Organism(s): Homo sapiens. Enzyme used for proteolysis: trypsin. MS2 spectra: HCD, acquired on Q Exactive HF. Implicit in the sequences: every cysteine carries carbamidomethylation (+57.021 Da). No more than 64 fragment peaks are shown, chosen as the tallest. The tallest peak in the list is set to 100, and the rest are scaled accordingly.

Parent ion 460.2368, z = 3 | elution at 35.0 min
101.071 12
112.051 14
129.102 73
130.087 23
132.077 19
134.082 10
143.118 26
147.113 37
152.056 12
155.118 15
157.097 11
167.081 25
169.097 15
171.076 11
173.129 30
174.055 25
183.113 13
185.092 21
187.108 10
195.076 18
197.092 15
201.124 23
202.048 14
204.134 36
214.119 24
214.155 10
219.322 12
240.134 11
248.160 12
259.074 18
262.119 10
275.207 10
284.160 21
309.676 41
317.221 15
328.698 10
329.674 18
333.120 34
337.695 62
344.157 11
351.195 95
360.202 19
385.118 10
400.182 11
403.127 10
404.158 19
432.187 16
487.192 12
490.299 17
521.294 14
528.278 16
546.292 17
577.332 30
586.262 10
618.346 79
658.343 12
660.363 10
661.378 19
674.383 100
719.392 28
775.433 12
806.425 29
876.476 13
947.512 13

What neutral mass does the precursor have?
Result 1377.689 Da; calc: (m/z − 1.00728) × 3.

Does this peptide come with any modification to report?
Yes, it bears dioxidation on W3.

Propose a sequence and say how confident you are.
VNW[Dioxidation]ATTPSSQKK - fairly confident

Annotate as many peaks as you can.
101.071 → imm Q
129.102 → y1-18
130.087 → y1-17
147.113 → y1
197.092 → b2-17
214.119 → b2
275.207 → y2
337.695 → y6^2
400.182 → internal PSSQ
404.158 → internal NW[Dioxidation]A
432.187 → b3
490.299 → y4
528.278 → internal PSSQK
577.332 → y5
586.262 → b5-18
674.383 → y6
775.433 → y7
876.476 → y8
947.512 → y9